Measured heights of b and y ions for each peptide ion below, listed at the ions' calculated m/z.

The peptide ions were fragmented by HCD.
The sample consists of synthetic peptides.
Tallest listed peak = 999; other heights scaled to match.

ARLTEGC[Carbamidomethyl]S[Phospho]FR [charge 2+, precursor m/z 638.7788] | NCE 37
175.119  999 <y1+>
228.146  390 <b2+>
322.187  559 <y2+>
442.277  110 <b4+>
571.320  490 <b5+>
628.341  939 <b6+>

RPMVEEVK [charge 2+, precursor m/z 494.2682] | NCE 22
147.113  190 <y1+>
246.181  659 <y2+>
254.161  30 <b2+>
371.681  20 <b6++>
375.224  20 <y3+>
421.215  20 <b7++>
613.313  120 <b5+>
734.375  20 <y6+>
742.355  999 <b6+>
831.428  80 <y7+>
841.424  350 <b7+>

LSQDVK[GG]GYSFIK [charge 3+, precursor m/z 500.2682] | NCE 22
147.113  110 <y1+>
201.123  260 <b2+>
260.197  40 <y2+>
329.182  50 <b3+>
357.695  10 <y6++>
393.211  170 <b6++>
407.265  40 <y3+>
444.209  200 <b4+>
478.764  849 <y7++>
503.254  10 <b8++>
528.298  240 <y8++>
543.277  280 <b5+>
585.811  160 <y9++>
620.304  10 <b10++>
649.841  380 <y10++>
657.361  130 <y5+>
676.846  10 <b11++>
693.357  999 <y11++>
714.382  739 <y6+>
785.415  10 <b6+>
842.437  10 <b7+>
956.520  50 <y7+>
1055.588  10 <y8+>
1170.615  20 <y9+>
1239.600  20 <b10+>

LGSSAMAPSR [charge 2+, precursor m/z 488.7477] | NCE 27
171.113  290 <b2+>
175.119  50 <y1+>
258.145  140 <b3+>
345.177  40 <b4+>
359.204  430 <y3+>
403.695  20 <y8++>
416.214  70 <b5+>
430.241  619 <y4+>
561.281  999 <y5+>
618.292  20 <b7+>
632.318  739 <y6+>
719.350  340 <y7+>
806.383  380 <y8+>
863.404  609 <y9+>

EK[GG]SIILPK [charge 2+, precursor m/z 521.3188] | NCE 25
147.113  50 <y1+>
244.166  999 <y2+>
357.250  400 <y3+>
372.188  110 <b2+>
456.797  60 <y7++>
459.220  30 <b3+>
470.334  120 <y4+>
572.304  20 <b4+>
583.418  70 <y5+>
670.450  450 <y6+>
685.388  80 <b5+>
798.472  230 <b6+>
895.525  20 <b7+>

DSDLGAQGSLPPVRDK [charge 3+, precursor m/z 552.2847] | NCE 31
147.113  70 <y1+>
203.066  170 <b2+>
307.685  10 <y5++>
318.093  350 <b3+>
356.211  230 <y6++>
418.241  30 <y3+>
431.177  30 <b4+>
484.780  40 <y9++>
488.199  30 <b5+>
548.809  90 <y10++>
559.236  20 <b6+>
584.328  90 <y11++>
612.838  689 <y12++>
614.362  170 <y5+>
669.380  210 <y13++>
711.415  999 <y6+>
726.894  210 <y14++>
744.316  30 <b8+>
824.499  90 <y7+>
968.552  170 <y9+>
1096.611  30 <y10+>
1224.670  10 <y12+>

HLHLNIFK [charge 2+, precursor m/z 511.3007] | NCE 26
147.113  240 <y1+>
251.150  839 <b2+>
294.181  320 <y2+>
308.172  190 <b5++>
364.714  240 <b6++>
386.229  50 <y6++>
388.209  40 <b3+>
407.265  50 <y3+>
438.248  40 <b7++>
442.771  160 <y7++>
501.293  40 <b4+>
521.308  110 <y4+>
615.336  180 <b5+>
634.392  160 <y5+>
728.420  320 <b6+>
771.451  999 <y6+>
875.489  190 <b7+>
884.535  250 <y7+>